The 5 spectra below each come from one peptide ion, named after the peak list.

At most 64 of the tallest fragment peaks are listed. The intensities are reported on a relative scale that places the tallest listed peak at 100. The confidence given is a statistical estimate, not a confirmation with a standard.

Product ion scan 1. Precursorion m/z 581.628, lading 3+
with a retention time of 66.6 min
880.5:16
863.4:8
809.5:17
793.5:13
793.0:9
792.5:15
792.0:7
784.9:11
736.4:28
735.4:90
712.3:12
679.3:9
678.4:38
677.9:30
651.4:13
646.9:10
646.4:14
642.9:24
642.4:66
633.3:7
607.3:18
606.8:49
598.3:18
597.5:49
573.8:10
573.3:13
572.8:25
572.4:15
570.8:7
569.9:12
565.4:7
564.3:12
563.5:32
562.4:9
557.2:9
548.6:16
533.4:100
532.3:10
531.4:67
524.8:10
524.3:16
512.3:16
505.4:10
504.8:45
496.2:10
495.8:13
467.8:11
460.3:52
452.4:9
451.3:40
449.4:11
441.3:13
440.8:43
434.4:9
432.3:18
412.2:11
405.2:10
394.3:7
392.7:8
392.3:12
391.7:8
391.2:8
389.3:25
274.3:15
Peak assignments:
- 274.3: y(2)
- 389.3: y(3)
- 432.3: y(8)^2
- 434.4: b(1)
- 460.3: y(4)
- 467.8: y(9)^2
- 504.8: b(6)^2
- 531.4: y(5)
- 532.3: y(5) M+1
- 533.4: b(7)^2
- 597.5: b(2)
- 598.3: b(2) M+1
- 606.8: b(8)^2
- 633.3: b(9)-18^2
- 642.4: b(9)^2
- 677.9: b(10)^2
- 678.4: y(6)
- 679.3: y(6) M+1
- 735.4: y(7) or b(11)^2
- 784.9: b(12)^2
- 809.5: b(4)
- 863.4: y(8)
- 880.5: b(5)
Peptide matches:
#1 (tmtpro)-EYPDAQGFAADVR - almost certain
Monoisotopic mass: 1741.8596 Da
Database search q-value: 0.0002
Measured neutral mass: 1741.862 Da

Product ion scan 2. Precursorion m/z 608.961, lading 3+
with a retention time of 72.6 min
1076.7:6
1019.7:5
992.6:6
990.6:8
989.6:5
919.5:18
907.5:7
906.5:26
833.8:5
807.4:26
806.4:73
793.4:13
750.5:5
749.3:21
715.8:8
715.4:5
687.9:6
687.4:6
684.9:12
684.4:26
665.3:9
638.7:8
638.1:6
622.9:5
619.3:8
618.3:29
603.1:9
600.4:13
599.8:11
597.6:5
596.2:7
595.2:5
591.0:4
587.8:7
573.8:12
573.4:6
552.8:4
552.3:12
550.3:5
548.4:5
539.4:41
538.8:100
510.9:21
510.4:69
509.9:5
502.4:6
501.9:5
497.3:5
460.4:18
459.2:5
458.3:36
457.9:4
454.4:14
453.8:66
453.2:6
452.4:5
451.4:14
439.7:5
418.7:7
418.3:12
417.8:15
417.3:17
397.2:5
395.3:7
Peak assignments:
- 451.4: y(8)-18^2
- 453.8: b(6)^2
- 458.3: y(4)
- 459.2: y(4) M+1
- 460.4: y(8)^2
- 510.4: b(7)^2
- 538.8: b(8)^2
- 600.4: y(11)-18^2 or y(5)-18
- 603.1: prec-18^3
- 618.3: y(5)
- 619.3: y(5) M+1
- 684.4: b(10)^2
- 749.3: y(6)
- 750.5: y(6) M+1
- 793.4: b(5)
- 806.4: y(7)
- 807.4: y(7) M+1
- 906.5: b(6)
- 907.5: b(6) M+1
- 919.5: y(8)
- 1019.7: b(7)
- 1076.7: b(8)
Peptide matches:
#1 (tmtpro)-GMDQGLLGMC(cam)PGER - highly likely
Monoisotopic mass: 1823.8653 Da
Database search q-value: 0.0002
Measured neutral mass: 1823.861 Da

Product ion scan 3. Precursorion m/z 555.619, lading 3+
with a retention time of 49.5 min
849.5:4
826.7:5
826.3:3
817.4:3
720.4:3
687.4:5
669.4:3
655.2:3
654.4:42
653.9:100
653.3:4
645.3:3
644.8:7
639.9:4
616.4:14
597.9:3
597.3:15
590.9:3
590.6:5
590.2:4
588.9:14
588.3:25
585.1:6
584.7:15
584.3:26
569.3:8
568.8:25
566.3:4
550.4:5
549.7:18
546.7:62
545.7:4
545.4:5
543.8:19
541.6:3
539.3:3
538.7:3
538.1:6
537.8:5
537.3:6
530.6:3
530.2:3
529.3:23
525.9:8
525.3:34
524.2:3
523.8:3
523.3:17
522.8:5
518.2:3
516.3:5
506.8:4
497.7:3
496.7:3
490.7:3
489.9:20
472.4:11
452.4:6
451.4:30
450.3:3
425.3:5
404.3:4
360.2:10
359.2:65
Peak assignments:
- 359.2: y(3)
- 360.2: y(3) M+1
- 404.3: b(1)
- 472.4: y(4)
- 489.9: b(7)^2
- 525.3: b(8)^2
- 529.3: y(5)
- 530.2: y(5) M+1
- 549.7: prec-18^3
- 568.8: b(9)^2
- 588.3: b(10)-18^2 or b(4)-17
- 597.3: b(10)^2
- 616.4: y(6)
- 653.9: b(11)^2
- 687.4: y(7)
- 720.4: b(5)
- 849.5: b(6)
Peptide matches:
#1 (tmtpro)-VGGSDEEASGIPSR - almost certain
Monoisotopic mass: 1663.8338 Da
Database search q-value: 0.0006
Measured neutral mass: 1663.835 Da

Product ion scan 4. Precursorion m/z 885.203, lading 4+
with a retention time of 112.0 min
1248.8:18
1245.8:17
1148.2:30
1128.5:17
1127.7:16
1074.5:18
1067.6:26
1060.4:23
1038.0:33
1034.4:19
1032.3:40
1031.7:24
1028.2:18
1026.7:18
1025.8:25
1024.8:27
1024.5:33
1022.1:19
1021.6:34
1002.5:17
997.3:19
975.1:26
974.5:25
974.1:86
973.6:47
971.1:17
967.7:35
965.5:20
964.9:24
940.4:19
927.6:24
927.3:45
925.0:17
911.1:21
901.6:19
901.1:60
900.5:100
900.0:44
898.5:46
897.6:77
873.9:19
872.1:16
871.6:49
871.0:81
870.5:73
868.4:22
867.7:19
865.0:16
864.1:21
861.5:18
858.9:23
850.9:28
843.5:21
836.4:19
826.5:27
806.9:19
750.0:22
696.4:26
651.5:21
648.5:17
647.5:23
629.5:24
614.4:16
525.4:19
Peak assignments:
- 525.4: b(2)
- 629.5: y(7)
- 826.5: b(5)
- 870.5: y(10)
- 897.6: b(6)
- 898.5: b(6) M+1
- 900.0: y(20)^2
- 967.7: y(11)
- 973.6: y(21)^2
- 1024.5: y(12)
- 1038.0: y(22)^2
Peptide matches:
#1 (tmtpro)-GYPGFAPSYGYQFPGFPAAAYGPVAAAAVAAAR - highly likely
Monoisotopic mass: 3536.7842 Da
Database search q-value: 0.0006
Measured neutral mass: 3536.783 Da

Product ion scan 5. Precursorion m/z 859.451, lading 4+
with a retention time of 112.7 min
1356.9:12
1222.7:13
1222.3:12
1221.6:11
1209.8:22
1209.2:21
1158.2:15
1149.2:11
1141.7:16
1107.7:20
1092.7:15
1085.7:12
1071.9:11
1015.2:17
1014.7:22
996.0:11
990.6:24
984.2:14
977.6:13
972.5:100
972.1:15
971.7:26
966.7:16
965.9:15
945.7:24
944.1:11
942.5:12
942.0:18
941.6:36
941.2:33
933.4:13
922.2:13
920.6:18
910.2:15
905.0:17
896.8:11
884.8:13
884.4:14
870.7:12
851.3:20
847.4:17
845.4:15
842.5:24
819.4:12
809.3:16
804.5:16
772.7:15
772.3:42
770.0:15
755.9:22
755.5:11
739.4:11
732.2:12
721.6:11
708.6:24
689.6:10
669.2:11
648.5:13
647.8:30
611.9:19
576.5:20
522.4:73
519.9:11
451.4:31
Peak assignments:
- 451.4: y(1)
- 522.4: y(2)
- 708.6: y(3)
- 804.5: y(4)-18
- 884.8: b(13)^2
- 941.2: b(14)^2
- 1014.7: b(15)^2
- 1222.7: y(9) or y(19)^2
Peptide matches:
#1 (tmtpro)-SGPFGQLFRPDNFIFGQTGAGNNWAK(tmtpro) - highly likely
Monoisotopic mass: 3433.7817 Da
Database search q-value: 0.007
Measured neutral mass: 3433.775 Da

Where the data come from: Taxonomy: Homo sapiens. OOPS (AGPC phase partition) interfaces and inputs solubilised in RapiGest, reduced, alkylated, trypsin digested, TMTpro labelled, high-pH reverse-phase fractionated; nano-LC C18 on Orbitrap Eclipse, DDA with TMT MS2/MS3. Sample conditions: material: cultured cells; extract: OOPS interface (RNA-bound proteins); mixed conditions: mesothelioma patient-derived cell lines 7T, 8T, 13T and healthy primary control cells. Enzyme used for proteolysis: trypsin. Fragmentation type: CID. Fragments were measured at unit resolution, so match them within 0.5 m/z.